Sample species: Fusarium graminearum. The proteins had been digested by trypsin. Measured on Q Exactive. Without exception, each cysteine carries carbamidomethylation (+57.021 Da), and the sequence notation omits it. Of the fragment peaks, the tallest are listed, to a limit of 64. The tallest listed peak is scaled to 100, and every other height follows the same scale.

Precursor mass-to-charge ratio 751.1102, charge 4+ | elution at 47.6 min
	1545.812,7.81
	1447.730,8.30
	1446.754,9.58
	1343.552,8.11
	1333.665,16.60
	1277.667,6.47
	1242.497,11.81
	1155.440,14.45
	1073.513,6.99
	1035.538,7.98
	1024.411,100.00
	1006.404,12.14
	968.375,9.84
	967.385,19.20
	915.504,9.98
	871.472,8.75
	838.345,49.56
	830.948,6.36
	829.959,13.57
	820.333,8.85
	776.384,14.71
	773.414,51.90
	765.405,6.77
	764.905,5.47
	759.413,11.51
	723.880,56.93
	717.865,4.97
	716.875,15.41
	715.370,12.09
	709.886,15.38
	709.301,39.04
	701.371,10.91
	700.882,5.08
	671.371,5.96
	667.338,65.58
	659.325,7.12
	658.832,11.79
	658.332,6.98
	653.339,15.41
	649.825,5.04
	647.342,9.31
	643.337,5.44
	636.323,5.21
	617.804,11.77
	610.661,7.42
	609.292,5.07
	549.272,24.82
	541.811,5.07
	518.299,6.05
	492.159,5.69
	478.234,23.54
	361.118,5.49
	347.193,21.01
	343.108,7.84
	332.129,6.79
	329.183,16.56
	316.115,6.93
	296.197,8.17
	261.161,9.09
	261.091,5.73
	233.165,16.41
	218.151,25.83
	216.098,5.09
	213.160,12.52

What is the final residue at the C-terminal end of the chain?
Lysine, i.e. K.

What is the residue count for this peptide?
The peptide has 26 residues.

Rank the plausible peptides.
LFKEEEKDTNVIVLTSMGEECAMEAK
Probability correct: 99%

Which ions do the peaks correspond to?
y2 +AK: 218.151
y3 +E: 347.193
y4 +M: 478.234
y5 +A: 549.272
y6 +C: 709.301
y7 +E: 838.345
y8 +E: 967.385
y9 +G: 1024.411
b2 +LF: 261.161
b4 +KE: 518.299
b5 +E: 647.342
b6 +E: 776.384
b10 2+: 617.804
b11 +V: 1333.665
b11 2+: 667.338
b12 +I: 1446.754
b12 2+: 723.880
b13 +V: 1545.812
b13 2+: 773.414
b14 2+ +L: 829.959
y3-H2O: 329.183
y7-H2O: 820.333
y9-H2O: 1006.404
b10-NH3 2+: 609.292
b11-H2O 2+: 658.332
b12-NH3 2+: 715.370
b13-NH3 2+: 764.905
b15-H2O 2+: 871.472
a2: 233.165
internal VI: 213.160
internal TN: 216.098
internal ME: 261.091
internal GEE: 316.115
internal AME: 332.129
internal ECA-H2O: 343.108
internal ECA: 361.118
internal ECAM: 492.159
b13-NH3 2+ isotope: 765.405

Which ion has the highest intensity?
The peak at m/z 1024.411 is assigned to y9, which represents the last 9 residues (GEECAMEAK), charge 1+.

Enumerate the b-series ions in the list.
b2, b4, b5, b6, b10, b11, b12, b13 and b14.

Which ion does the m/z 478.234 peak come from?
Ion y4 is the peak at m/z 478.234: the last 4 residues (MEAK), charge 1+.